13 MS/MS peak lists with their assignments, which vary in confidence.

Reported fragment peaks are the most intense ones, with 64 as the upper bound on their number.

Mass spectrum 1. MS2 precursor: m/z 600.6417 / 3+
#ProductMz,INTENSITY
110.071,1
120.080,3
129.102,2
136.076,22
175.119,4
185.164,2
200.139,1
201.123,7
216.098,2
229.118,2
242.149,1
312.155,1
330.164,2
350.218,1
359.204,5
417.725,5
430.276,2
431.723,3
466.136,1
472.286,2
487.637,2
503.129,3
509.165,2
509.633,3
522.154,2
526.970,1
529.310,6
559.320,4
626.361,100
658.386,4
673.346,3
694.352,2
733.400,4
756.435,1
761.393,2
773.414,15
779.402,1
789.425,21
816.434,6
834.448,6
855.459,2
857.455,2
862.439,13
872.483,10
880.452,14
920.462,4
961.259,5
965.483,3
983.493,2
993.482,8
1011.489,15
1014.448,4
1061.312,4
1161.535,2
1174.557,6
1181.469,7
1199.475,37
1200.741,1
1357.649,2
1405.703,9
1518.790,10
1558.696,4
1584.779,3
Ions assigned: y_1 +R = 175.119; y_3 +PS = 359.204; y_4 +L = 472.286; y_5 +G = 529.310; y_6 +P = 626.361; y_7 +Y = 789.425; y_8 +M = 920.462; b_3 +HIV = 350.218; b_8 = 779.402; b_9 +T = 880.452; b_10 +M = 1011.489; b_11 +Y = 1174.557; b_8-H2O = 761.393; b_9-H2O = 862.439; b_9-H2O++ = 431.723; b_10-H2O = 993.482; a_10 = 983.493; int(LS) = 201.123; imm(H) = 110.071; imm(Y) = 136.076
Call: HIVLSGGS[+27.9949]TMYPGLPSR
Reliability: 40%
Not ruled out: HIVLS[+27.9949]GGSTMYPGLPSR - 40%

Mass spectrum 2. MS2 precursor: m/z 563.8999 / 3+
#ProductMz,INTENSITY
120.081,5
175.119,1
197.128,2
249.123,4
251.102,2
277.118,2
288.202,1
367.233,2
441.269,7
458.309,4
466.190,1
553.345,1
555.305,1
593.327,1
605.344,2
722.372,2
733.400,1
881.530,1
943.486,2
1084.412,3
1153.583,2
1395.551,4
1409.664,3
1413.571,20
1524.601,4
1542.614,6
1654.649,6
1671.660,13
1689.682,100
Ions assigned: y_1 +R = 175.119; y_9 = 1084.412; y_12 +SLE = 1413.571; y_13 +E = 1542.614; b_2 +FE = 277.118; y_12-H2O = 1395.551; y_13-H2O = 1524.601; a_2 = 249.123; p = 1689.682; imm(F) = 120.081
Call: FESLEPEMNNQASR with a calcium ion in place of two protons (+37.947 Da); the site is not settled
Reliability: 40%

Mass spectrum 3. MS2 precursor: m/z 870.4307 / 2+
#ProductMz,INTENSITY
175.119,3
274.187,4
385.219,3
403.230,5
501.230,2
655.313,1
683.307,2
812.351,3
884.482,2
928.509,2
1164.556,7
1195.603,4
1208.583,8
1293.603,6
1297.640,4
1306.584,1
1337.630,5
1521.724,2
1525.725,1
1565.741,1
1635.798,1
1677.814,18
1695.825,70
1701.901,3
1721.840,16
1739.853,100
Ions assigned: y_1 +R = 175.119; y_2 +V = 274.187; y_3 +E = 403.230; y_8 = 928.509; b_6 = 683.307; b_7 +E = 812.351; b_12 = 1337.630; b_14 +EV = 1565.741; y_3-H2O = 385.219; y_4-NH3 = 501.230; y_11-NH3 = 1306.584; a_6 = 655.313; p = 1739.853
Call: AVFVDLEPTVIDEVR, carrying a calcium ion in place of two protons (+37.947 Da) at an undetermined site
Reliability: 40%

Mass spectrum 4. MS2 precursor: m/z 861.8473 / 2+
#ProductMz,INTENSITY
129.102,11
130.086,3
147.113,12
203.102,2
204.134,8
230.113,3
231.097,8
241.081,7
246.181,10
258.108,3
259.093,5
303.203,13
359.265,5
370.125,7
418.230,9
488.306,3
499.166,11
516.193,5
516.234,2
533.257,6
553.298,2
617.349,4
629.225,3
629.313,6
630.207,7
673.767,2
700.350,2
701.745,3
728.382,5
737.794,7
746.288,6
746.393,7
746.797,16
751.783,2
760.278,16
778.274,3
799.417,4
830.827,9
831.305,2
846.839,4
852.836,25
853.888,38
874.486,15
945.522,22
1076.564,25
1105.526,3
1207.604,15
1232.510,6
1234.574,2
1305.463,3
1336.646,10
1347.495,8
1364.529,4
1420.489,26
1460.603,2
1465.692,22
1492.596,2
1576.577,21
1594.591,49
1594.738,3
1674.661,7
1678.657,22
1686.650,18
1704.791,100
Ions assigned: y_1 +K = 147.113; y_2 +G = 204.134; y_3 +V = 303.203; y_4 +D = 418.230; y_5 +D = 533.257; y_11 = 1232.510; y_13 +ME = 1492.596; y_13++ = 746.797; b_2 +TE = 231.097; b_11 = 1305.463; b_12 +D = 1420.489; b_13++ +V = 760.278; b_14 +G = 1576.577; y_1-H2O = 129.102; y_1-NH3 = 130.086; y_5-NH3 = 516.234; y_13-H2O++ = 737.794; b_12-H2O++ = 701.745; a_2 = 203.102; p-H2O++ = 852.836
Call: TEMEDLMSSKDDVGK and a calcium ion in place of two protons (+37.947 Da), position not fixed by the fragments
Reliability: 90%

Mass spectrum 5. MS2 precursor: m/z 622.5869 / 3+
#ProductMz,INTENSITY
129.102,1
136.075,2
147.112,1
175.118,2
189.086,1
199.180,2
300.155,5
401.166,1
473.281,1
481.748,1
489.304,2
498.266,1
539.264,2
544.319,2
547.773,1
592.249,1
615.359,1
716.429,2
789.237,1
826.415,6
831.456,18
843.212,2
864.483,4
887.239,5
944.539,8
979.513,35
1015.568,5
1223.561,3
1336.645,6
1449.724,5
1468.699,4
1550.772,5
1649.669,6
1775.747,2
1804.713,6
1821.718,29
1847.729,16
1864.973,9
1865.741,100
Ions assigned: y_1 +R = 175.118; y_7 = 864.483; y_8 +D = 979.513; y_9++ +D = 547.773; y_13 = 1649.669; b_7 = 887.239; y_8-NH3++ = 481.748; y_9-NH3++ = 539.264; a_2 = 189.086; p = 1865.741
Call: TDC[+57.0215]DIEDDRLAAMFR and a calcium ion in place of two protons (+37.947 Da), position not fixed by the fragments
Reliability: 90%

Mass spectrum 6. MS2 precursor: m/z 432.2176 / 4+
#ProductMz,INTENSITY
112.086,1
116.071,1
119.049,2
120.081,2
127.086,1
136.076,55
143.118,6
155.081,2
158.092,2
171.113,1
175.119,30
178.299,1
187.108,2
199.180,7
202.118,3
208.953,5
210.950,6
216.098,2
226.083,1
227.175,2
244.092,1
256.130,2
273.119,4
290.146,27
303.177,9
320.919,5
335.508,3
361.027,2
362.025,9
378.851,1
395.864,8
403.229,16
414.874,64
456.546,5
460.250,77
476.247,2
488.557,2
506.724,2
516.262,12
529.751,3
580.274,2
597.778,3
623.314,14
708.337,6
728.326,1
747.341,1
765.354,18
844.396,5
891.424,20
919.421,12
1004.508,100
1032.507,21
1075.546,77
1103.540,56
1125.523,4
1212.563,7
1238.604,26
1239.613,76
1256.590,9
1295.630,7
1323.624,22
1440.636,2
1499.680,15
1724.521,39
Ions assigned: no assignments
Call: no confident match

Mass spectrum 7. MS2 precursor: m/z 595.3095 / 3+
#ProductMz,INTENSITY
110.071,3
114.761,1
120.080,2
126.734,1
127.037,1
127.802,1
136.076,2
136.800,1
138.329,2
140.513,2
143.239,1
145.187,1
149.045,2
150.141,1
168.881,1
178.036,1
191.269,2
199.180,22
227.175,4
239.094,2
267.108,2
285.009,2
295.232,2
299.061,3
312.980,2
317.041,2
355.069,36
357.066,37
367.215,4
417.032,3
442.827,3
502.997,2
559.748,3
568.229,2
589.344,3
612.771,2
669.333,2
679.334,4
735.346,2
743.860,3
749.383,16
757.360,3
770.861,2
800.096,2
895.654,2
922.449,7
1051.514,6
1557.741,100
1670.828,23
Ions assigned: y_7 = 749.383; y_14++ = 743.860; y_15 +A = 1557.741; y_16 +L = 1670.828; b_2 +LL = 227.175; b_6 = 679.334; b_9 +AAT = 922.449; y_14-NH3++ = 735.346; y_15-NH3++ = 770.861; a_2 = 199.180
Call: LLAEETAATISAIEAMK + a sodium ion in place of a proton (+21.982 Da) (site open)
Reliability: 30%

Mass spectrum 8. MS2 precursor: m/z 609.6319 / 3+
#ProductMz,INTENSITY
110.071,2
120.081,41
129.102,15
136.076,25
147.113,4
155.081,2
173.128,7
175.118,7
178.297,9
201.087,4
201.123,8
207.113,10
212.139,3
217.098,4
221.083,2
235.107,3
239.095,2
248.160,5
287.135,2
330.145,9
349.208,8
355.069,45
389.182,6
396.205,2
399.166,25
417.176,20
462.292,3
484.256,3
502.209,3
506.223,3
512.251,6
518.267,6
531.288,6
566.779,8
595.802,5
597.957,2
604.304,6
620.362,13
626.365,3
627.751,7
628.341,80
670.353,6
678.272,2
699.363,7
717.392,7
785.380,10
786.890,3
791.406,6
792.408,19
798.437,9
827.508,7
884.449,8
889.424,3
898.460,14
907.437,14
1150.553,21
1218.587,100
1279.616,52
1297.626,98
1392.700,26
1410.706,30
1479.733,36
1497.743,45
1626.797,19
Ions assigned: no assignments
Call: not identified

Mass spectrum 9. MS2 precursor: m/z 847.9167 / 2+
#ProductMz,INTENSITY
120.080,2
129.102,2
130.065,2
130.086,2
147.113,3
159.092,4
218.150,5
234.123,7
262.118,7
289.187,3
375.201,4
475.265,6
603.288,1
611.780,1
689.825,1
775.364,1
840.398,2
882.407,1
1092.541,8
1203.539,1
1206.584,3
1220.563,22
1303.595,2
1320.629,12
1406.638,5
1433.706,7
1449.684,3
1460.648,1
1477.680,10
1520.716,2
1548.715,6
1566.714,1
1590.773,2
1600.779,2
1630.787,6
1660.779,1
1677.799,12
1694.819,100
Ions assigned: y_1 +K = 147.113; y_2 +A = 218.150; y_3 +A = 289.187; y_4 +W = 475.265; y_8 = 882.407; y_10 +PL = 1092.541; y_11 +N = 1206.584; y_12 +N = 1320.629; y_13 +I = 1433.706; b_2 +NF = 262.118; b_3 +I = 375.201; b_5 +NN = 603.288; b_11 = 1220.563; b_12 +W = 1406.638; b_13 +A = 1477.680; b_14 +A = 1548.715; y_1-H2O = 129.102; y_1-NH3 = 130.086; y_12-NH3 = 1303.595; b_11-NH3 = 1203.539; b_13-NH3 = 1460.648; a_2 = 234.123; a_13 = 1449.684; a_14 = 1520.716; p = 1694.819; imm(F) = 120.080; imm(W) = 159.092
Call: NFINNPLAQADWAAK with a sodium ion in place of a proton (+21.982 Da); the site is not settled
Reliability: 90%

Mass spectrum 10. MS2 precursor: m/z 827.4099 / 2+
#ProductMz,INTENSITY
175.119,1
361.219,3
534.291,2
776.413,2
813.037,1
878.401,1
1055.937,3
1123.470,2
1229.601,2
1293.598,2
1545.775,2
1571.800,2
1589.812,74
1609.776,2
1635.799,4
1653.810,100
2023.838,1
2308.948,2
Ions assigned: y_1 +R = 175.119; y_3 +SV = 361.219; y_8 = 878.401; b_5 = 534.291; b_7 +LE = 776.413; b_12 = 1293.598; b_12-CH4SO = 1229.601; p = 1653.810
Call: AILVDLEPGTM[+15.9949]DSVR, carrying a sodium ion in place of a proton (+21.982 Da) at an undetermined site
Reliability: 35%

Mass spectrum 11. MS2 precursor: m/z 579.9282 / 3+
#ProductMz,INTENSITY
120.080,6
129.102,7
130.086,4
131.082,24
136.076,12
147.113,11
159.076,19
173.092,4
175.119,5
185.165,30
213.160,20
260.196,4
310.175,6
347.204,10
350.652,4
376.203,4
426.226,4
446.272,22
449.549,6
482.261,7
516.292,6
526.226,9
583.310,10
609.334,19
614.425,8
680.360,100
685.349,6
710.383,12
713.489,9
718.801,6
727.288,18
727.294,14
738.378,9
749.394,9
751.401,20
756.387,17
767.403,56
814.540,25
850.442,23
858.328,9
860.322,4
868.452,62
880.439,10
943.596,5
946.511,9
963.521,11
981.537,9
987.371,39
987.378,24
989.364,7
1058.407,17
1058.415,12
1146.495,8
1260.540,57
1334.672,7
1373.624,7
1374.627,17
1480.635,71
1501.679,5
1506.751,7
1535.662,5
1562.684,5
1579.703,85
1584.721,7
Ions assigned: y_1 +K = 147.113; y_2 +Y = 310.175; y_4 +TA = 482.261; y_5 +T = 583.310; y_6 +P = 680.360; y_7 +A = 751.401; y_7++ = 376.203; y_8 +E = 880.439; y_13 = 1480.635; y_14 +V = 1579.703; b_2 +SA = 159.076; b_7 = 727.294; b_8 +M = 858.328; b_9 +E = 987.378; b_10 +A = 1058.415; y_1-H2O = 129.102; y_1-NH3 = 130.086; y_14-NH3 = 1562.684; a_2 = 131.082; int(TA) = 173.092; imm(F) = 120.080; imm(Y) = 136.076
Call: SAVGFNEMEAPTTAYK with a sodium ion in place of a proton (+21.982 Da); the site is not settled
Reliability: 90%

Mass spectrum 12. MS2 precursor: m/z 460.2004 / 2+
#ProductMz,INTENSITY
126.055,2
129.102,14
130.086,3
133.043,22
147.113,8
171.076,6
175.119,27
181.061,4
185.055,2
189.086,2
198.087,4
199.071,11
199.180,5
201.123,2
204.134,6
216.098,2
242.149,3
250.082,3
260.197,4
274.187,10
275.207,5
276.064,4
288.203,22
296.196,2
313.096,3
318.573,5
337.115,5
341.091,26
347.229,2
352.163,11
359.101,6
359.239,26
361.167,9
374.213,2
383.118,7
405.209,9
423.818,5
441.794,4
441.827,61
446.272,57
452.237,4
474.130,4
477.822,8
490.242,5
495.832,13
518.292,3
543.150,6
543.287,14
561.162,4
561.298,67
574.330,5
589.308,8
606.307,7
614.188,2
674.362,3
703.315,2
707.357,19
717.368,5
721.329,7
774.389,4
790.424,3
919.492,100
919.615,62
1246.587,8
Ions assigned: y_1 +R = 175.119; y_2 +L = 288.203; y_3 +A = 359.239; y_4 +S = 446.272; y_5 +D = 561.298; y_6 +C[+57.0215] = 721.329; y_6++ = 361.167; b_2 +ES[-18.0106] = 199.071; b_3 +C[+57.0215] = 359.101; b_4 +D = 474.130; b_5 +S = 561.162; y_5-H2O = 543.287; y_6-H2O = 703.315; y_6-H2O++ = 352.163; b_2-H2O = 181.061; b_3-H2O = 341.091; b_5-H2O = 543.150; b_6-H2O = 614.188; a_2 = 171.076; int(C[+57.0215]D) = 276.064; imm(C(cam)) = 133.043
Call: ES[-18.0106]C[+57.0215]DSALR
Reliability: 55%
Not ruled out: E[-18.0106]SC[+57.0215]DSALR - 35%

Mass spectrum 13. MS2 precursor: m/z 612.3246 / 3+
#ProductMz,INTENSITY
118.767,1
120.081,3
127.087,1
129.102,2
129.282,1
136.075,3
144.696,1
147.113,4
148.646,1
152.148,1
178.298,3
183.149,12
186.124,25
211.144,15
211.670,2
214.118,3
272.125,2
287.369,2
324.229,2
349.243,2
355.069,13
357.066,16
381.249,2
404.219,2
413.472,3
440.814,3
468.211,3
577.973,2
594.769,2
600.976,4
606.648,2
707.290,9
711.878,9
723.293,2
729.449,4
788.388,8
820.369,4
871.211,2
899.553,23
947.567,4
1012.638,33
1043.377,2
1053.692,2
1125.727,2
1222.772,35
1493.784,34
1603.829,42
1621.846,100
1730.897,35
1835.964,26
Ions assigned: no assignments
Call: no peptide assigned

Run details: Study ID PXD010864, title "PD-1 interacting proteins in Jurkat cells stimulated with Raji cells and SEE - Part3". The biological material was derived from Homo sapiens. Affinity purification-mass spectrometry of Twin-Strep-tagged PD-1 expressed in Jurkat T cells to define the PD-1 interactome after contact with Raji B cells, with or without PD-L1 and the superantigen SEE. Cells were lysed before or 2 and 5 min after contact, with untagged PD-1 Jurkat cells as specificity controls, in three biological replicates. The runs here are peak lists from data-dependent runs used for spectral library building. Protein digestion was performed with trypsin. The spectra were recorded on Orbitrap Fusion Lumos. Fragments with a clear isotope pattern were recalculated as singly charged ions.